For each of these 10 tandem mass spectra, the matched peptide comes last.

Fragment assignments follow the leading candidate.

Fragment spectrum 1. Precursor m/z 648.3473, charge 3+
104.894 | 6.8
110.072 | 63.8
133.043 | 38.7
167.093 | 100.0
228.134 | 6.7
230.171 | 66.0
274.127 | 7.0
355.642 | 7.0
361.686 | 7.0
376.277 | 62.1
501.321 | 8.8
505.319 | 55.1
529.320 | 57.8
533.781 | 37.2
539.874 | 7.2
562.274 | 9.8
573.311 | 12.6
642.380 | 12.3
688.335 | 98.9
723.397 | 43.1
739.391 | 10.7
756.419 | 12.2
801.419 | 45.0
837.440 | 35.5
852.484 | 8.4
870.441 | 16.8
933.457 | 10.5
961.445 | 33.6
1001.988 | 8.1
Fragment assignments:
* 688.335 = b4
* 230.171 = cleaved tag
* 110.072 = immonium H
* 376.277 = y1
* 505.319 = y2
* 801.419 = b5
* 133.043 = immonium C(cam)
* 961.445 = b6
* 573.311 = b3
* 642.380 = y3
* 756.419 = y4
* 739.391 = y4-NH3
* 933.457 = a6
* 852.484 = y5-NH3
* 228.134 = internal LN
Sequence: [+229.1629]-VEDDIC[+57.0215]ILNHEK[+229.1629] (high)

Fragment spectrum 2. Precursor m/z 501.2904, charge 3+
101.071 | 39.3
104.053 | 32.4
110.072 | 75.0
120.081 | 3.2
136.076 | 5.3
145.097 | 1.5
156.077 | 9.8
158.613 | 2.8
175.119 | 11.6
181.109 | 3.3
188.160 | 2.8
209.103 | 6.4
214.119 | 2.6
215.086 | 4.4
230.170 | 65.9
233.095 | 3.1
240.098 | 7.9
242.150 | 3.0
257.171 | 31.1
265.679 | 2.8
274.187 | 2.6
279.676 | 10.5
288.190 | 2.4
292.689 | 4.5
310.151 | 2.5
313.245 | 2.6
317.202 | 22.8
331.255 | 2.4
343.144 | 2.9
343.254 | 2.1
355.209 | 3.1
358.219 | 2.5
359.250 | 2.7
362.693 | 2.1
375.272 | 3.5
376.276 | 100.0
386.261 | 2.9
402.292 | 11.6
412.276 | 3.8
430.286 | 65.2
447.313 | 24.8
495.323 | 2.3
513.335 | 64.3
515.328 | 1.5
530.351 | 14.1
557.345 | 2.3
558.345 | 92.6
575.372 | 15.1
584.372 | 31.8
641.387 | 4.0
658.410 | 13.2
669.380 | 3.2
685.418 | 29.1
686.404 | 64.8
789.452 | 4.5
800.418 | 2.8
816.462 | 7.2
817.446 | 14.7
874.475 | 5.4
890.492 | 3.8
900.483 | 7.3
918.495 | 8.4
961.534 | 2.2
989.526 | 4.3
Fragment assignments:
* 376.276 = y1
* 558.345 = b3
* 110.072 = immonium H
* 230.170 = cleaved tag
* 430.286 = b2
* 686.404 = b4
* 513.335 = y2
* 101.071 = immonium Q
* 104.053 = immonium M
* 584.372 = y3
* 257.171 = y2++
* 685.418 = y4
* 317.202 = b1
* 817.446 = b5
* 530.351 = a3
* 658.410 = a4
* 402.292 = a2
* 918.495 = b6
* 900.483 = b6-H2O
* 816.462 = y5
* 209.103 = internal AH
* 789.452 = a5
* 292.689 = y3++
* 215.086 = internal MT-H2O
* 989.526 = b7
* 890.492 = a6
* 412.276 = b2-H2O
* 181.109 = internal AH-CO
* 669.380 = b4-NH3
* 233.095 = internal MT
* 242.150 = internal LQ
* 800.418 = b5-NH3
* 359.250 = y1-NH3
* 310.151 = internal TAH
* 495.323 = y2-H2O
* 961.534 = a7
Sequence: [+229.1629]-SLQQMTAHK[+229.1629] (high)

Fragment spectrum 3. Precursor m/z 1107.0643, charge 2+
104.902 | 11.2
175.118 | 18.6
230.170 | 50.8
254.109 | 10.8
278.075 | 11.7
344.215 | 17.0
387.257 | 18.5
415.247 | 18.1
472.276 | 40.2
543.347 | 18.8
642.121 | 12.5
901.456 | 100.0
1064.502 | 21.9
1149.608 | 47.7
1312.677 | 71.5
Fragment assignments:
* 901.456 = b8
* 1312.677 = y11
* 230.170 = cleaved tag
* 1149.608 = y10
* 472.276 = b4
* 1064.502 = b9
* 175.118 = y1
* 387.257 = a3
* 415.247 = b3
* 344.215 = b2
Sequence: [+229.1629]-GGAGVSQDYPLANMYAITR (fairly high)

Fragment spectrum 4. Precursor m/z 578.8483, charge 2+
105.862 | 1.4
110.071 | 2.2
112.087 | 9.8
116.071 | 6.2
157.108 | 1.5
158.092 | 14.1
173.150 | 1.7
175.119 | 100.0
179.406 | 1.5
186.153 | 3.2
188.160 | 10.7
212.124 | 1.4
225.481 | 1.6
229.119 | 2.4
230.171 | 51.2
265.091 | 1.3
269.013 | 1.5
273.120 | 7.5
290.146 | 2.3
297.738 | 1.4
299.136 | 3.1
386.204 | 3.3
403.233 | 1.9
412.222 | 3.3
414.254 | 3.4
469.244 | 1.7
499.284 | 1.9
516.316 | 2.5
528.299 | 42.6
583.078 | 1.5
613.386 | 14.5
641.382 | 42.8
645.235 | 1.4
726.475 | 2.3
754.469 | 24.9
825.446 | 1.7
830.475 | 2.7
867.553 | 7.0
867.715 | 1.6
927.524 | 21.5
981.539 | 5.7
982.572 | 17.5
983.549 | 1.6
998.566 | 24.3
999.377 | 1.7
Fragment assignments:
* 175.119 = y1
* 230.171 = cleaved tag
* 641.382 = b4
* 528.299 = b3
* 754.469 = b5
* 982.572 = b7
* 613.386 = a4
* 158.092 = y1-NH3
* 112.087 = immonium R-NH3
* 273.120 = y2-NH3
* 867.553 = b6
* 414.254 = b2
* 386.204 = y3-NH3
* 830.475 = y7
* 516.316 = y4
* 229.119 = internal LD
* 290.146 = y2
* 726.475 = a5
* 499.284 = y4-NH3
* 403.233 = y3
* 157.108 = y1-H2O
Sequence: [+229.1629]-PSNILLDR (high)

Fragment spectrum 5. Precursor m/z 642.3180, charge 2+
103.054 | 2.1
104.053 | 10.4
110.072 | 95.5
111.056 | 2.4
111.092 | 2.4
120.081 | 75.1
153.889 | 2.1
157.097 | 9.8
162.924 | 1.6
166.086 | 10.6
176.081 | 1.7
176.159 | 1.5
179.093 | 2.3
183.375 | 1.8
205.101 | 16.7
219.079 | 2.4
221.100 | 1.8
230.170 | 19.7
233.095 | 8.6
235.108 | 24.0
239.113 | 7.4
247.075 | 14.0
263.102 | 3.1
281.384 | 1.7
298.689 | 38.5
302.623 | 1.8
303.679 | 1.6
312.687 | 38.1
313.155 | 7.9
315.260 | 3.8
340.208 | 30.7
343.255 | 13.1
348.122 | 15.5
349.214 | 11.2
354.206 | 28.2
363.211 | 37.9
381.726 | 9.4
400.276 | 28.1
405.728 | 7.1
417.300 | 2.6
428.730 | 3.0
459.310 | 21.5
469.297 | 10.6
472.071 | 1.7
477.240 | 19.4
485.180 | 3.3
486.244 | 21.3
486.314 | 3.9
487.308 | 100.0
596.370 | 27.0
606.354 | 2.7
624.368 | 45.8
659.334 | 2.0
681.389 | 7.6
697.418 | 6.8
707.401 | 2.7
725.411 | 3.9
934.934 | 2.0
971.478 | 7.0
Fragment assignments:
* 487.308 = b3
* 110.072 = immonium H
* 120.081 = immonium F
* 624.368 = b4
* 312.687 = b4++
* 363.211 = b5++
* 354.206 = b5-H2O++
* 400.276 = b2
* 596.370 = a4
* 235.108 = internal DF-CO
* 459.310 = a3
* 486.244 = b7++
* 230.170 = cleaved tag
* 477.240 = b7-H2O++
* 205.101 = internal TM-CO
* 348.122 = internal TMD
* 247.075 = internal MD
* 343.255 = b1
* 166.086 = y1
* 469.297 = b3-H2O
* 104.053 = immonium M
* 233.095 = internal TM
* 313.155 = y2
* 239.113 = internal HT
* 971.478 = b7
* 697.418 = a5
* 725.411 = b5
* 315.260 = a1
* 485.180 = internal HTMD
* 263.102 = internal DF
* 428.730 = b6++
* 606.354 = b4-H2O
* 707.401 = b5-H2O
* 219.079 = internal MD-CO
* 303.679 = b4-H2O++
Sequence: [+229.1629]-LGSHTMDFF (high)

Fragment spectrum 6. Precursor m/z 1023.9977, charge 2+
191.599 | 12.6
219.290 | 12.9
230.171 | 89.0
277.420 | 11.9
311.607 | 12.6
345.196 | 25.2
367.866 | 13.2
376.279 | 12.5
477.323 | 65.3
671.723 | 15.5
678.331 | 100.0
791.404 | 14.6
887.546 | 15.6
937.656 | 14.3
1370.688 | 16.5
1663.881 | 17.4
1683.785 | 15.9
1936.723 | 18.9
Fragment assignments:
* 678.331 = b4
* 230.171 = cleaved tag
* 477.323 = y2
* 345.196 = b1
* 791.404 = b5
* 376.279 = y1
Sequence: [+229.1629]-DAFDIGSFDEEDTK[+229.1629] (fairly high)

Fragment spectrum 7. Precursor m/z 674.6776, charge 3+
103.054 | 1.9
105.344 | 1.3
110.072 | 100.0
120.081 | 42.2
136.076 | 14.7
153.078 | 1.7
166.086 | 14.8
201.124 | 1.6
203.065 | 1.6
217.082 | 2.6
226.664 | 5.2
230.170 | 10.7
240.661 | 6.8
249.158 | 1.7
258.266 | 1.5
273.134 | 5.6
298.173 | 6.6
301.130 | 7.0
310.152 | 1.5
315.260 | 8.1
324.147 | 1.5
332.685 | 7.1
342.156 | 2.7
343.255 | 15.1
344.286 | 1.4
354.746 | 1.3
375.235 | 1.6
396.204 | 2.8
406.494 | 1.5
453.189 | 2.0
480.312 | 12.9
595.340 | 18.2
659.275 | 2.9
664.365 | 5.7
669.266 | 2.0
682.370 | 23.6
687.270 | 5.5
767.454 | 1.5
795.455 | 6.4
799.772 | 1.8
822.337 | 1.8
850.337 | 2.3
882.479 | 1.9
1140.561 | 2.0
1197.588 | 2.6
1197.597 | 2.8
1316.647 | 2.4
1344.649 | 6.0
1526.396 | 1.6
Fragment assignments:
* 110.072 = immonium H
* 120.081 = immonium F
* 682.370 = b4
* 595.340 = b3
* 343.255 = b1
* 166.086 = y1
* 136.076 = immonium Y
* 480.312 = b2
* 230.170 = cleaved tag
* 315.260 = a1
* 332.685 = b4-H2O++
* 301.130 = internal HY
* 240.661 = b2++
* 298.173 = b3++
* 795.455 = b5
* 1344.649 = b10
* 664.365 = b4-H2O
* 273.134 = internal HY-CO
* 1197.597 = b9
* 342.156 = internal GFH
* 217.082 = internal SE
* 1140.561 = b8
* 882.479 = b6
* 203.065 = internal DS
* 201.124 = internal SI
Sequence: [+229.1629]-LHDSISEEGFHYLVF (high)

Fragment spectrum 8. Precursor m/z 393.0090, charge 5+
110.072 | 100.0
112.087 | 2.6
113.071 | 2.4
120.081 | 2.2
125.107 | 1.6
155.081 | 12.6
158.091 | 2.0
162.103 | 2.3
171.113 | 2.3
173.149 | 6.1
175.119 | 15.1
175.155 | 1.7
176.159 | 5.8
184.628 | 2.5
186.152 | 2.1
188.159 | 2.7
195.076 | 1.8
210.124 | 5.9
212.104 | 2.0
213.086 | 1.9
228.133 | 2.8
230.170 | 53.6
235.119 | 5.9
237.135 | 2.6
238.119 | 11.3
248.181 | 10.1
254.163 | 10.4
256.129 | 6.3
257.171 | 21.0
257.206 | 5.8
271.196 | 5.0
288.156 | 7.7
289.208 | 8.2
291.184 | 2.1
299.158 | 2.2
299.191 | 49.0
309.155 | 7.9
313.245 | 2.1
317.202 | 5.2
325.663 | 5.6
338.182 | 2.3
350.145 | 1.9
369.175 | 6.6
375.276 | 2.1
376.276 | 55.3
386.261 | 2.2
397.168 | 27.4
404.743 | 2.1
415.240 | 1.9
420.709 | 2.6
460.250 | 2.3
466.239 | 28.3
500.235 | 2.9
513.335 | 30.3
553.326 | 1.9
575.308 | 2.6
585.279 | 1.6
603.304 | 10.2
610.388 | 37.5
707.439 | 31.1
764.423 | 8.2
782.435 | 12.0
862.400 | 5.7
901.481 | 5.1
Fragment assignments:
* 110.072 = immonium H
* 376.276 = y1
* 230.170 = cleaved tag
* 610.388 = y3
* 707.439 = y4
* 513.335 = y2
* 466.239 = internal PRPD
* 397.168 = b1
* 257.171 = y2++
* 155.081 = internal PG
* 238.119 = internal PGT-H2O
* 254.163 = internal PR
* 764.423 = b5-H3PO4
* 369.175 = a1
* 256.129 = internal PGT
* 235.119 = internal HP
* 862.400 = b5
* 325.663 = b3++
* 901.481 = b6-H3PO4
* 500.235 = b6++
* 112.087 = immonium R-NH3
* 404.743 = y5++
* 350.145 = internal PDH
* 213.086 = internal PD
Sequence: [+229.1629]-S[+79.9663]PRPDHPGTPPHK[+229.1629] (fairly high)

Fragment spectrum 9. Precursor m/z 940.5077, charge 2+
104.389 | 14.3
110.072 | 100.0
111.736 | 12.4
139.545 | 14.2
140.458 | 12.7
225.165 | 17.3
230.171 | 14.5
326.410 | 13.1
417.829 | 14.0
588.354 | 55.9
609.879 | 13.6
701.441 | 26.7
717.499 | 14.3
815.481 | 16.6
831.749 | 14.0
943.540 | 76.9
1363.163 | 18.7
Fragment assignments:
* 110.072 = immonium H
* 943.540 = b7
* 588.354 = b4
* 701.441 = b5
* 815.481 = b6
* 230.171 = cleaved tag
Sequence: [+229.1629]-STIGLNQPSTPTHAAGV (fairly high)

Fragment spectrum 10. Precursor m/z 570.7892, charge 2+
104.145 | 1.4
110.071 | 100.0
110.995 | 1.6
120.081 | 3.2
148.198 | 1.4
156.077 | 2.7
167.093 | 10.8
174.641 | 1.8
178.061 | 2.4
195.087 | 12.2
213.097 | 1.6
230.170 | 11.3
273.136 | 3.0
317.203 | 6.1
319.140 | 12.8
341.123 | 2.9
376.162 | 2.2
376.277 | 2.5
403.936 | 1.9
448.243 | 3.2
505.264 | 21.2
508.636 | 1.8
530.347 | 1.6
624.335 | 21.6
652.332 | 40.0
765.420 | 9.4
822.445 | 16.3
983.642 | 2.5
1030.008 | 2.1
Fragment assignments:
* 110.071 = immonium H
* 652.332 = b4
* 624.335 = a4
* 505.264 = b3
* 822.445 = b6
* 319.140 = y2
* 195.087 = internal GH
* 230.170 = cleaved tag
* 167.093 = internal GH-CO
* 765.420 = b5
* 317.203 = b1
* 120.081 = immonium F
* 448.243 = b2
* 376.162 = y3
Sequence: [+229.1629]-SMGFIGHY (high)

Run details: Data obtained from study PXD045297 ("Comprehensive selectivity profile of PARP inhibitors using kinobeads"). The biological source of the sample is Homo sapiens. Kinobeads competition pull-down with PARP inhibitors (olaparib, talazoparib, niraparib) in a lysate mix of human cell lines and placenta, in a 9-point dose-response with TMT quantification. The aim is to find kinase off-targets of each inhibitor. Cleavage enzyme: trypsin.